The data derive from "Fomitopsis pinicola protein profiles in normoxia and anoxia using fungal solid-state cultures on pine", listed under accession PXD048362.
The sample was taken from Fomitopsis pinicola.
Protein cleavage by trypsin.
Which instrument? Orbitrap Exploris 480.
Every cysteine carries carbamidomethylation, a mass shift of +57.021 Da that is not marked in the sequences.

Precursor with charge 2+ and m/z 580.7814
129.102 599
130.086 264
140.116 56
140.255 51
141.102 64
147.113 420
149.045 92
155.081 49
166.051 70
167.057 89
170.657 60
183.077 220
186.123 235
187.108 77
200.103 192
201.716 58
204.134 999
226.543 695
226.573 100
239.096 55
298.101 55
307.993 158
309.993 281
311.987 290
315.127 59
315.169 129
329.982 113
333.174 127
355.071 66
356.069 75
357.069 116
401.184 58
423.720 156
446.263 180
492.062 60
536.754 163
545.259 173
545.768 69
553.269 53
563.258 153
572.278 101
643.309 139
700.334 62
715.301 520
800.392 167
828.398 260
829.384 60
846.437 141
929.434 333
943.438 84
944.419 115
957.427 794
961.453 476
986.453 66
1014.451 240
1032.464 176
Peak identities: y1 +K at 147.113 | y2 +G at 204.134 | y3 +E at 333.174 | y4 +L at 446.263 | y7 +ERD at 846.437 | y7++ at 423.720 | y8 +D at 961.453 | y9++ +Q at 545.259 | b2 +AQ at 200.103 | b3 +D at 315.127 | b6 +ERD at 715.301 | b8 +LE at 957.427 | b9 +G at 1014.451 | y1-H2O at 129.102 | y1-NH3 at 130.086 | y2-H2O at 186.123 | y2-NH3 at 187.108 | y3-H2O at 315.169 | y8-H2O at 943.438 | y9-NH3++ at 536.754 | b2-NH3 at 183.077 | b3-NH3 at 298.101 | a8 at 929.434 | a9 at 986.453
Top candidate: AQDERDLEGK [0.99]
Theoretical neutral mass: 1159.5469 Da
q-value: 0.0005
Neutral mass: 1159.548 Da
Cleavage: one end was not made by the enzyme
Residues whose order the peaks leave open: E4-D6